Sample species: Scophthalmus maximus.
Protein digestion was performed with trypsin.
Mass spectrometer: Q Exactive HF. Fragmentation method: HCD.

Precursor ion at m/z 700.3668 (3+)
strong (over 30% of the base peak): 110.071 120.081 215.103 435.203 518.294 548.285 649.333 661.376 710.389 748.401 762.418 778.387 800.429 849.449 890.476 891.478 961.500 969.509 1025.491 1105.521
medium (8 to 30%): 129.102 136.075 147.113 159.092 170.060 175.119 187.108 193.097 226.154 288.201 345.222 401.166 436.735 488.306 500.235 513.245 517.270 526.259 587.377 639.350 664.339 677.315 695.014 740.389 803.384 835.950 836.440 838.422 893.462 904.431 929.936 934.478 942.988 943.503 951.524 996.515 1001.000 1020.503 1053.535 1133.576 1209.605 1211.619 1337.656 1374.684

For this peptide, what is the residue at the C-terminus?
Arginine (R)

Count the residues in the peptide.
19 residues.

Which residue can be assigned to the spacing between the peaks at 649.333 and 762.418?
The observed gap, 113.085, agrees with the residue mass of leucine or isoleucine (L/I), 113.084.

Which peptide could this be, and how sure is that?
VDVDAPKGQDLAQLMTEIR
Estimated confidence: 0.99
Other contenders: none close

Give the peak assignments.
* 175.12 = y1
* 187.11 = a2
* 215.10 = b2
* 288.20 = y2
* 401.17 = internal-DVDA
* 436.74 = y7-H2O^2
* 500.24 = b5
* 513.25 = b10^2
* 518.29 = y4
* 526.26 = internal-PKGQD
* 639.35 = internal-PKGQDL
* 649.33 = y5
* 762.42 = y6
* 800.43 = y14^2
* 835.95 = y15^2
* 890.48 = y7
* 891.48 = y7 isotope
* 893.46 = y16^2
* 934.48 = y17-NH3^2
* 942.99 = y17^2
* 943.50 = y8-H2O
* 961.50 = y8
* 1025.49 = b10
* 1209.61 = b12
* 1337.66 = b13

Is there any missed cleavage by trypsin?
1, after K7.

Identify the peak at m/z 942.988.
The ion y17^2 accounts for m/z 942.988: the last 17 residues (VDAPKGQDLAQLMTEIR), charge 2+.

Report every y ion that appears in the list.
y1, y2, y4, y5, y6, y7, y8, y14, y15, y16 and y17.